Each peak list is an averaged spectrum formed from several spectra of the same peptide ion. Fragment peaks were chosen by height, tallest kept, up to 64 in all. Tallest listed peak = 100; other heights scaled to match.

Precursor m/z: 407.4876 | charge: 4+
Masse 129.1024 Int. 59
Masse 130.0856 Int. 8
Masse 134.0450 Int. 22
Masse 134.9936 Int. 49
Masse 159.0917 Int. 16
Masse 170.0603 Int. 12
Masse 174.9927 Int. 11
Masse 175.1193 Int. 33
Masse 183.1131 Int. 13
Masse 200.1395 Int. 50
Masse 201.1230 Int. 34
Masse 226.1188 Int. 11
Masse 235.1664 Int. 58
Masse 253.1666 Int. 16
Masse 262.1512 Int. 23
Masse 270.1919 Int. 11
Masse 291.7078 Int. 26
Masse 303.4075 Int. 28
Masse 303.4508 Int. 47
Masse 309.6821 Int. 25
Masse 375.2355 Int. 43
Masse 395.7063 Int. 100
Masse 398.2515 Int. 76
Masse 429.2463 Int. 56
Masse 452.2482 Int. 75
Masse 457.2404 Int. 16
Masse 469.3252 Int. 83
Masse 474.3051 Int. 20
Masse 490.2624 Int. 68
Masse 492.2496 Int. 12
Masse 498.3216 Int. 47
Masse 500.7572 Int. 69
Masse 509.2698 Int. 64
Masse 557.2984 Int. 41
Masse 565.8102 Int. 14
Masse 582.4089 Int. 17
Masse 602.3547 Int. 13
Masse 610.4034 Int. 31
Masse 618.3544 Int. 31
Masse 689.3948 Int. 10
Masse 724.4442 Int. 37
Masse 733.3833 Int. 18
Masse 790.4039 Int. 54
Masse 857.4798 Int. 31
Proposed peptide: LRAGVLNLGDKDLSR - 99%
Intensity explained: 57%
Backbone bonds with an ion: 12 of 14
Protein match: Colicin I receptor (cirA, P17315)
Position in protein: 629-643
Organism: Escherichia coli
Identified fragments:
Masse 129.1024 Int. 59 (n/a)
Masse 130.0856 Int. 8 (n/a)
Masse 134.0450 Int. 22 (n/a)
Masse 134.9936 Int. 49 (n/a)
Masse 159.0917 Int. 16 (n/a)
Masse 170.0603 Int. 12 (n/a)
Masse 174.9927 Int. 11 (n/a)
Masse 175.1193 Int. 33 (y1+)
Masse 183.1131 Int. 13 (internal-LS-H2O)
Masse 200.1395 Int. 50 (n/a)
Masse 201.1230 Int. 34 (internal-LS)
Masse 226.1188 Int. 11 (n/a)
Masse 235.1664 Int. 58 (n/a)
Masse 253.1666 Int. 16 (b2-NH3+)
Masse 262.1512 Int. 23 (y2+)
Masse 270.1919 Int. 11 (b2+)
Masse 291.7078 Int. 26 (n/a)
Masse 303.4075 Int. 28 (n/a)
Masse 303.4508 Int. 47 (n/a)
Masse 309.6821 Int. 25 (y5++)
Masse 375.2355 Int. 43 (y3+)
Masse 395.7063 Int. 100 (y7++)
Masse 398.2515 Int. 76 (b4+)
Masse 429.2463 Int. 56 (n/a)
Masse 452.2482 Int. 75 (y8++)
Masse 457.2404 Int. 16 (n/a)
Masse 469.3252 Int. 83 (n/a)
Masse 474.3051 Int. 20 (n/a)
Masse 490.2624 Int. 68 (y4+)
Masse 492.2496 Int. 12 (n/a)
Masse 498.3216 Int. 47 (n/a)
Masse 500.7572 Int. 69 (y9-NH3++)
Masse 509.2698 Int. 64 (y9++)
Masse 557.2984 Int. 41 (y10-NH3++)
Masse 565.8102 Int. 14 (y10++)
Masse 582.4089 Int. 17 (a6+)
Masse 602.3547 Int. 13 (n/a)
Masse 610.4034 Int. 31 (b6+)
Masse 618.3544 Int. 31 (y5+)
Masse 689.3948 Int. 10 (n/a)
Masse 724.4442 Int. 37 (b7+)
Masse 733.3833 Int. 18 (y6+)
Masse 790.4039 Int. 54 (y7+)
Masse 857.4798 Int. 31 (n/a)

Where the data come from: Organism of origin: Escherichia coli. Precursors were fragmented using HCD.